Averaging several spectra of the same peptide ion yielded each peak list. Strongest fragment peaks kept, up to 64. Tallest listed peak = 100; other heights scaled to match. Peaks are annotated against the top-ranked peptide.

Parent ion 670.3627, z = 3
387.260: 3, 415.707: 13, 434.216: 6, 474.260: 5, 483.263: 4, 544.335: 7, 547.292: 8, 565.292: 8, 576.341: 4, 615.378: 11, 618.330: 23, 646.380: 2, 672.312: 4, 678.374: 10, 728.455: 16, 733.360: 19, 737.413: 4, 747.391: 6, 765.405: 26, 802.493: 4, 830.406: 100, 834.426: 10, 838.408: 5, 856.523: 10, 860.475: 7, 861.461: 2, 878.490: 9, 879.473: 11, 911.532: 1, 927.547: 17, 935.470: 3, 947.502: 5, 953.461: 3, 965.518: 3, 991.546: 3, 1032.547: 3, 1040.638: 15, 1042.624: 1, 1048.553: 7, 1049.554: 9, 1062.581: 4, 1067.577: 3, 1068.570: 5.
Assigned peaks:
mz,ion
434.22,y3
547.29,y4
618.33,y5
733.36,y6
830.41,y7
415.71,y7²⁺
565.29,b5
678.37,b6
765.41,b7
878.49,b8
965.52,b9
747.39,b7-H2O
860.48,b8-H2O
861.46,b8-NH3
947.50,b9-H2O
1048.55,b10-H2O
1049.55,b10-NH3
737.41,a7
ID: IPPQELSISTLPDAIVC(cam)R
ID confidence: high
Molecular formula: C88H149N23O28S
Calculated monoisotopic mass: 2008.0663 Da
Intensity explained: 63%

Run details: The sample is from Zea mays. Fragmentation used: CID.